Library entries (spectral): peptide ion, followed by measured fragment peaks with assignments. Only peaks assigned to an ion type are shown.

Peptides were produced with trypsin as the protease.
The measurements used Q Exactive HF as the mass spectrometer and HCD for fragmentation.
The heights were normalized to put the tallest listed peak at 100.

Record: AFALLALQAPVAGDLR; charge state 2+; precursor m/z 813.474
> 120.081 34 Imm-F
> 175.119 22 y_1
> 185.129 11 int AL
> 191.119 11 a_2
> 219.113 39 b_2
> 288.203 72 y_2
> 290.150 72 b_3
> 298.213 21 int ALL
> 332.198 15 int FAL
> 369.251 17 int ALLA
> 375.239 14 a_4
> 403.233 45 b_4
> 516.320 18 b_5
> 559.364 11 a_6
> 587.358 33 b_6
> 727.412 93 y_7
> 798.447 78 y_8
> 909.484 28 y_9-NH3
> 926.508 77 y_9
> 1039.592 74 y_10
> 1110.626 100 y_11
> 1223.711 37 b_13
Probability: 0.99

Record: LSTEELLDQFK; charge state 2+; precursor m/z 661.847
> 120.081 73 Imm-F
> 129.102 45 y_1-H2O
> 130.086 26 y_1-NH3
> 147.113 40 y_1
> 173.129 100 a_2
> 201.124 76 b_2
> 203.102 40 int TE-CO
> 231.097 42 int TE
> 284.160 42 b_3-H2O
> 294.181 33 y_2
> 404.233 32 y_3-H2O
> 405.213 30 y_3-NH3
> 422.241 36 y_3
> 537.266 82 y_4
> 552.783 22 y_9-H2O^2
> 650.352 94 y_5
> 763.436 79 y_6
> 892.479 94 y_7
> 1021.524 58 y_8
> 1122.569 62 y_9
> 1209.595 57 y_10
Probability: 0.99

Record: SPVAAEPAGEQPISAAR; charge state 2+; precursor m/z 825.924
> 157.097 8 a_2
> 169.134 4 int PV-CO
> 175.119 10 y_1
> 185.092 11 b_2
> 197.129 5 int PV
> 266.150 8 b_3-H2O
> 268.165 6 int PVA
> 284.160 19 b_3
> 327.204 4 a_4
> 339.203 5 int QPI
> 355.198 19 b_4
> 398.240 5 a_5
> 408.224 5 b_5-H2O
> 426.235 18 b_5
> 527.286 5 a_6
> 537.264 7 b_6-H2O
> 548.790 8 y_11^2
> 555.276 19 b_6
> 614.362 10 y_6
> 742.422 7 y_7
> 928.491 8 y_9
> 999.526 5 y_10
> 1096.574 100 y_11
> 1225.616 18 y_12
> 1296.656 19 y_13
> 1367.688 14 y_14
> 1466.756 4 y_15
Probability: 0.99

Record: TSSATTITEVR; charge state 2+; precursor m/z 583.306
> 131.081 7 int SA-CO
> 159.077 10 int SA
> 161.092 51 a_2
> 171.077 26 b_2-H2O
> 175.119 31 y_1
> 189.087 43 b_2
> 258.109 38 b_3-H2O
> 274.187 41 y_2
> 276.119 8 b_3
> 329.145 19 b_4-H2O
> 403.230 12 y_3
> 430.194 7 b_5-H2O
> 436.745 7 y_8-H2O^2
> 480.263 23 y_9-H2O^2
> 504.278 57 y_4
> 617.363 55 y_5
> 718.410 82 y_6
> 819.458 100 y_7
> 890.496 49 y_8
> 959.517 14 y_9-H2O
> 977.526 92 y_9
> 1064.557 10 y_10
Probability: 0.99